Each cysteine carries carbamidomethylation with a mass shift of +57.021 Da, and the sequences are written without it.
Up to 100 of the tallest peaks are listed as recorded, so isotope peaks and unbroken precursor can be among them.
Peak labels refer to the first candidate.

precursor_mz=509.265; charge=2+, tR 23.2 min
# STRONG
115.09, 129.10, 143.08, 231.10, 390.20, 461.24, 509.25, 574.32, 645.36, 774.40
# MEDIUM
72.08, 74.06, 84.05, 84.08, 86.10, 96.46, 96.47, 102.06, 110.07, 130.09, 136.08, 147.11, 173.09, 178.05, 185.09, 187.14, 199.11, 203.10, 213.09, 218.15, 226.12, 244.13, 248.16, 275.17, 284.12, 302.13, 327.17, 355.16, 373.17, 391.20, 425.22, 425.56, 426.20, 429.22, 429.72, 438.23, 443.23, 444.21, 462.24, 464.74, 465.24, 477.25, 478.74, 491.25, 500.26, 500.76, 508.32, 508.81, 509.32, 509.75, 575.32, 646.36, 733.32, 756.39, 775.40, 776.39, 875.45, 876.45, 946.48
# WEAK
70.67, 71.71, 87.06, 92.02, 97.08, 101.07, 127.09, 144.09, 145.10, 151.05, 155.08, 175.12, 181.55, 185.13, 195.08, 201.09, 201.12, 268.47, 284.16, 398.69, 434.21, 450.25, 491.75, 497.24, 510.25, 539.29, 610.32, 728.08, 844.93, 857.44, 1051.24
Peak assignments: 147.11 y1, 218.15 y2, 275.17 y3, 390.20 y4, 461.24 y5, 574.32 y6, 645.36 y7, 774.40 y8, 875.45 y9, 438.23 y9++, 946.48 y10, 143.08 b2, 244.13 b3, 373.17 b4, 444.21 b5, 129.10 y1-H2O, 130.09 y1-NH3, 201.12 y2-NH3, 756.39 y8-H2O, 857.44 y9-H2O, 429.22 y9-H2O++, 464.74 y10-H2O++, 226.12 b3-H2O, 355.16 b4-H2O, 426.20 b5-H2O, 539.29 b6-H2O, 610.32 b7-H2O, 115.09 a2, 500.26 p-H2O++, 145.10 int(AT-CO), 155.08 int(AT-H2O), 173.09 int(AT), 185.13 int(AI), 201.09 int(EA), 203.10 int(TE-CO), 213.09 int(TE-H2O), 231.10 int(TE), 284.12 int(ATE-H2O), 302.13 int(ATE), 74.06 imm(T), 84.05 imm(E-H2O), 84.08 imm(K-NH3), 86.10 imm(L/I), 102.06 imm(E), 144.09 b2 13C, 391.20 y4 13C, 429.72 y9-H2O++ 13C, 462.24 y5 13C, 465.24 y10-H2O++ 13C, 500.76 p-H2O++ 13C, 575.32 y6 13C, 646.36 y7 13C, 775.40 y8 13C, 876.45 y9 13C
Leading candidate: AATEAIAN[Deamidated]GAK [0.99]
Modified residues: deamidation on N8; Formula: C42H72N12O17; Matched intensity: 75%; Bond coverage: 10 of 10; Protein: Prx-14 (WBGene00281276, A0A2A6BH55); Protein positions: 511-521; Taxon: Pristionchus pacificus; Stretches of unproven order: none

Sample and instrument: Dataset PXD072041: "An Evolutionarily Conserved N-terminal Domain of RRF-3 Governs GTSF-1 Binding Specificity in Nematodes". The study covers Caenorhabditis briggsae and Pristionchus pacificus. Digestion protease: trypsin. These are HCD spectra acquired on Q Exactive Plus.